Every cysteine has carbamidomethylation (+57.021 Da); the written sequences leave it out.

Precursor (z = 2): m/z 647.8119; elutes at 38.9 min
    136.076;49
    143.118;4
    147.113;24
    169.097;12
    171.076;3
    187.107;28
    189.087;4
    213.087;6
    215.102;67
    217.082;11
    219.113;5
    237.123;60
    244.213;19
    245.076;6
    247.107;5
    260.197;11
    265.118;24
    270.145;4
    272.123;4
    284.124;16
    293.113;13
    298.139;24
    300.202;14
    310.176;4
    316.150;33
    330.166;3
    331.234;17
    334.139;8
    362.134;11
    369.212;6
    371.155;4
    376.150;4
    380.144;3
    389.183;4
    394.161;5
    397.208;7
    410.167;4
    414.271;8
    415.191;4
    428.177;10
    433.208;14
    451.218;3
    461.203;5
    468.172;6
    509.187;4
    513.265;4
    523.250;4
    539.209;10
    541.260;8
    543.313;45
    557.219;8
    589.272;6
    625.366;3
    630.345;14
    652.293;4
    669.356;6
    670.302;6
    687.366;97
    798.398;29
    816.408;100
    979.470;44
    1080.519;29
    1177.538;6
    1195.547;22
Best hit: VDTYEGSPDAIK (0.99)
PTMs: none; Theoretical neutral mass: 1293.6089 Da; Cleavages seen: 10 of 11; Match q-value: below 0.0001; Protein match: Small GTPase Rab7A (EHI_192810, A0A8U0WPK6); Protein positions: 126-137; Species: Entamoeba histolytica
Fragment ions: y1 = 147.113, y2 = 260.197, y3 = 331.234, y5 = 543.313, y6 = 630.345, y7 = 687.366, y8 = 816.408, y9 = 979.470, y10 = 1080.519, y11 = 1195.547, b2 = 215.102, b3 = 316.150, y7-H2O = 669.356, y8-H2O = 798.398, y11-H2O = 1177.538, y11-H2O^2 = 589.272, b3-H2O = 298.139, b4-H2O = 461.203, a2 = 187.107, int(DT-CO) = 189.087, int(PD) = 213.087, int(DT) = 217.082, int(TY-CO) = 237.123, int(TY-H2O) = 247.107, int(TY) = 265.118, int(PDA) = 284.124, int(YE) = 293.113, int(DTY-H2O) = 362.134, int(EGSP) = 371.155, int(TYE-H2O) = 376.150, int(DTY) = 380.144, int(TYE) = 394.161, int(PDAI) = 397.208, int(DTYE) = 509.187, Imm-Y = 136.076

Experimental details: Biological source: Entamoeba histolytica HM-1:IMSS. Conditions of this sample: strain: HM-1:IMSS; material: trophozoites; genotype: HA-EhRacM overexpression; treatment: DSP crosslinking; medium: BIS medium; extract: anti-HA co-immunoprecipitation eluate. Proteins were proteolysed with trypsin. The experiment used Orbitrap Fusion Lumos as its mass spectrometer.